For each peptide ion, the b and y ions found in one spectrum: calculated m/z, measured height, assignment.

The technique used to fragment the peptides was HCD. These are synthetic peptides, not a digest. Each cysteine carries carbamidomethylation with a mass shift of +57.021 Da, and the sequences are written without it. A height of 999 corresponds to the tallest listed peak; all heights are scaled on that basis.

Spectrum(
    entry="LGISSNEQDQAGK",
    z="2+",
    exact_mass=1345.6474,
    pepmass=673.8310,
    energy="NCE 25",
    mz_array=[147.113, 171.113, 204.134, 275.171, 284.197, 371.229, 403.230, 518.257, 532.236, 588.778, 617.289, 646.315, 775.358, 889.401, 944.432, 976.433, 1063.465, 1143.528, 1233.571],
    intensity_array=[247, 207, 388, 273, 208, 171, 145, 185, 220, 294, 136, 236, 200, 309, 76, 457, 999, 95, 117],
    label=["y1", "b2", "y2", "y3", "b3", "b4", "y4", "y5", "y10(2+)", "y11(2+)", "y12(2+)", "y6", "y7", "y8", "b9", "y9", "y10", "b11", "y12"]
)

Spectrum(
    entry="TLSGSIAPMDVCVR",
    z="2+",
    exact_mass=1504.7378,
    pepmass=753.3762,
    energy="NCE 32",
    mz_array=[175.119, 215.139, 446.225, 533.286, 876.407, 947.444, 1060.528, 1147.560, 1204.581, 1291.613],
    intensity_array=[218, 248, 62, 286, 999, 642, 184, 110, 119, 252],
    label=["y1", "b2", "b5", "y4", "y7", "y8", "y9", "y10", "y11", "y12"]
)

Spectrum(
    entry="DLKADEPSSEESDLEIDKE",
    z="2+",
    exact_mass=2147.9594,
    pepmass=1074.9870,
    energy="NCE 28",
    mz_array=[229.118, 276.155, 357.213, 391.182, 428.250, 504.266, 543.277, 633.309, 644.781, 672.320, 702.294, 739.331, 746.393, 758.836, 769.373, 823.357, 856.405, 861.420, 879.899, 937.413, 943.437, 948.452, 960.931, 1001.460, 1017.474, 1072.479, 1077.495, 1201.522, 1206.537, 1288.554, 1293.569, 1380.601, 1403.581, 1477.654, 1516.665, 1606.697, 1645.708, 1721.724, 1758.792, 1792.761, 1873.818, 1920.856],
    intensity_array=[93, 578, 222, 646, 583, 375, 560, 256, 20, 889, 63, 54, 355, 53, 42, 62, 76, 75, 24, 16, 58, 189, 606, 42, 390, 98, 139, 99, 75, 53, 94, 85, 197, 999, 77, 222, 212, 240, 117, 271, 114, 14],
    label=["b2", "y2", "b3", "y3", "b4", "y4", "b5", "y5", "b12(2+)", "b6", "b13(2+)", "y13(2+)", "y6", "b14(2+)", "b7", "b15(2+)", "b8", "y7", "b16(2+)", "b17(2+)", "b9", "y8", "y17(2+)", "b18(2+)", "y18(2+)", "b10", "y9", "b11", "y10", "b12", "y11", "y12", "b13", "y13", "b14", "y14", "b15", "y15", "b16", "y16", "b17", "y17"]
)

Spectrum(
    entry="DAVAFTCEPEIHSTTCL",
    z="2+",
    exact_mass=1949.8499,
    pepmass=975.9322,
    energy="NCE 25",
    mz_array=[187.071, 286.140, 292.133, 357.177, 504.245, 605.293, 718.319, 724.313, 797.847, 831.403, 833.366, 1057.498, 1186.541, 1346.572, 1447.619, 1594.688, 1659.732, 1665.725],
    intensity_array=[183, 518, 142, 509, 241, 155, 206, 110, 172, 122, 79, 999, 292, 716, 976, 526, 85, 326],
    label=["b2", "b3", "y2", "b4", "b5", "b6", "y6", "y12(2+)", "y13(2+)", "y7", "y14(2+)", "y9", "y10", "y11", "y12", "y13", "b15", "y14"]
)

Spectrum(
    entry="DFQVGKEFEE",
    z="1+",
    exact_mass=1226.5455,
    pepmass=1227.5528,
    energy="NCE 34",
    mz_array=[148.060, 263.103, 391.161, 424.171, 490.230, 547.251, 553.214, 675.346, 681.309, 738.330, 804.389, 837.399, 951.457, 965.457, 1080.500, 1112.526],
    intensity_array=[16, 334, 999, 40, 248, 137, 24, 31, 215, 415, 422, 157, 117, 27, 56, 37],
    label=["y1", "b2", "b3", "y3", "b4", "b5", "y4", "b6", "y5", "y6", "b7", "y7", "b8", "y8", "b9", "y9"]
)

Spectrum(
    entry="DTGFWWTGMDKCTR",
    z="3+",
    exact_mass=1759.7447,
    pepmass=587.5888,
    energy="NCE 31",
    mz_array=[175.119, 217.082, 274.103, 276.167, 282.650, 340.163, 421.172, 434.194, 436.197, 484.718, 564.292, 577.758, 607.251, 663.285, 670.797, 679.319, 744.332, 772.842, 810.360, 823.366, 867.381, 951.400, 968.429, 1154.508, 1340.587],
    intensity_array=[129, 310, 140, 38, 18, 23, 40, 157, 99, 408, 239, 999, 21, 27, 974, 153, 228, 895, 92, 17, 477, 18, 738, 258, 22],
    label=["y1", "b2", "b3", "y2", "y4(2+)", "y5(2+)", "b4", "y7(2+)", "y3", "y8(2+)", "y4", "y9(2+)", "b5", "b11(2+)", "y10(2+)", "y5", "y11(2+)", "y12(2+)", "y6", "y13(2+)", "y7", "b8", "y8", "y9", "y10"]
)

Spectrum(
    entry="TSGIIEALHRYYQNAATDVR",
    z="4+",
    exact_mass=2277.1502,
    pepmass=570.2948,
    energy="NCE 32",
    mz_array=[175.119, 189.087, 246.108, 274.187, 359.193, 389.214, 490.262, 561.299, 573.293, 602.968, 632.336, 640.662, 678.357, 678.836, 697.364, 726.375, 746.379, 747.366, 766.896, 785.440, 803.908, 823.918, 839.426, 874.438, 903.948, 960.490],
    intensity_array=[94, 225, 49, 999, 16, 43, 149, 277, 20, 24, 93, 105, 50, 75, 135, 85, 98, 254, 22, 44, 108, 95, 225, 24, 330, 171],
    label=["y1", "b2", "b3", "y2", "b4", "y3", "y4", "y5", "b15(3+)", "y15(3+)", "y6", "y16(3+)", "y17(3+)", "y11(2+)", "y18(3+)", "y19(3+)", "y7", "y12(2+)", "b13(2+)", "b8", "y13(2+)", "b14(2+)", "y14(2+)", "y8", "y15(2+)", "y16(2+)"]
)

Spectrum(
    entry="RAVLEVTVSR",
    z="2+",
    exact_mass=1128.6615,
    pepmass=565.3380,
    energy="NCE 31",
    mz_array=[175.119, 228.146, 262.151, 385.232, 440.298, 462.267, 561.336, 569.341, 668.409, 690.378, 769.457, 803.462, 868.525, 902.531, 955.557, 973.568],
    intensity_array=[999, 60, 67, 92, 62, 87, 735, 597, 306, 307, 404, 299, 398, 392, 614, 897],
    label=["y1", "b2", "y2", "b7(2+)", "b4", "y4", "y5", "b5", "b6", "y6", "b7", "y7", "b8", "y8", "b9", "y9"]
)

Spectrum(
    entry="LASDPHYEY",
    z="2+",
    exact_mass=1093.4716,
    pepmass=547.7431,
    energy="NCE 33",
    mz_array=[182.081, 185.128, 272.160, 311.124, 387.187, 412.167, 474.187, 611.246, 708.299, 784.362, 823.326, 910.358, 981.395],
    intensity_array=[92, 382, 27, 10, 24, 14, 39, 180, 999, 12, 20, 162, 176],
    label=["y1", "b2", "b3", "y2", "b4", "y6(2+)", "y3", "y4", "y5", "b7", "y6", "y7", "y8"]
)

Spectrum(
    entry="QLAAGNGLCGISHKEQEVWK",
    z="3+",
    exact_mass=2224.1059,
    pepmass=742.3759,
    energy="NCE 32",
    mz_array=[147.113, 242.150, 313.187, 333.192, 432.261, 542.283, 561.303, 585.799, 670.852, 689.362, 750.867, 807.409, 818.404, 835.920, 885.425, 892.941, 897.434, 921.452, 946.499, 956.970, 992.489, 1049.031, 1083.558, 1170.590, 1283.674, 1340.696, 1500.726],
    intensity_array=[257, 362, 262, 606, 172, 101, 95, 132, 193, 83, 493, 112, 155, 490, 73, 232, 52, 841, 175, 697, 999, 72, 135, 357, 52, 167, 97],
    label=["y1", "b2", "b3", "y2", "y3", "y8(2+)", "y4", "y9(2+)", "y11(2+)", "y5", "y12(2+)", "y13(2+)", "y6", "y14(2+)", "b9", "y15(2+)", "b17(2+)", "y16(2+)", "y7", "y17(2+)", "y18(2+)", "y19(2+)", "y8", "y9", "y10", "y11", "y12"]
)